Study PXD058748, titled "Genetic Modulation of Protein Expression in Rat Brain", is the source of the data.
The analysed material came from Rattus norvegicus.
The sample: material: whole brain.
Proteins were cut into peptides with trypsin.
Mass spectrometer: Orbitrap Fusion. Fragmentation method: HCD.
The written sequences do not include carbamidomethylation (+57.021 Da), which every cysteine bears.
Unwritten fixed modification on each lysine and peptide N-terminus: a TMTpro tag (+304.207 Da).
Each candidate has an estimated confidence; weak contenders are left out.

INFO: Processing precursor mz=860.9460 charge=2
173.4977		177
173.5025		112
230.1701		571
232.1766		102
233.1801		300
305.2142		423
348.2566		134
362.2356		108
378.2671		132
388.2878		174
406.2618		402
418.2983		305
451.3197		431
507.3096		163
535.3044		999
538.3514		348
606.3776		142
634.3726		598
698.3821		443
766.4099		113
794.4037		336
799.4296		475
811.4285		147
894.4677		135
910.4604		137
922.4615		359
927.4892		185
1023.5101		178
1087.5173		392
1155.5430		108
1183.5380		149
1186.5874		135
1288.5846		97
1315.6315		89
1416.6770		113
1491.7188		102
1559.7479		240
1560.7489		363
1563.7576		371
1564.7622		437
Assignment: TEVCQTCSK
Certainty: 0.99
Modified residues: only the fixed ones
Chemical formula: C58[13C]14H123N15[15N]4O24S2
Theoretical neutral mass: 1719.8781 Da
Mass error: -0.4 ppm
Share of listed intensity explained: 64%
Cleavages seen: 8 of 8
Protein match: Pre-mRNA-splicing factor RBM22 (Rbm22, Q4V7D7)
Species: Rattus norvegicus
Stretches of unproven order: none
Ions assigned: tag ion 305.2142 | a1+ 378.2671 | b1+ 406.2618 | y1+ 451.3197 | a2+ 507.3096 | b2+ 535.3044 | y2+ 538.3514 | a3+ 606.3776 | b3+ 634.3726 | y3+ 698.3821 | a4+ 766.4099 | b4+ 794.4037 | y4+ 799.4296 | a5+ 894.4677 | y5-NH3+ 910.4604 | b5+ 922.4615 | y5+ 927.4892 | b6+ 1023.5101 | y6+ 1087.5173 | a7+ 1155.5430 | b7+ 1183.5380 | y7+ 1186.5874 | y8+ 1315.6315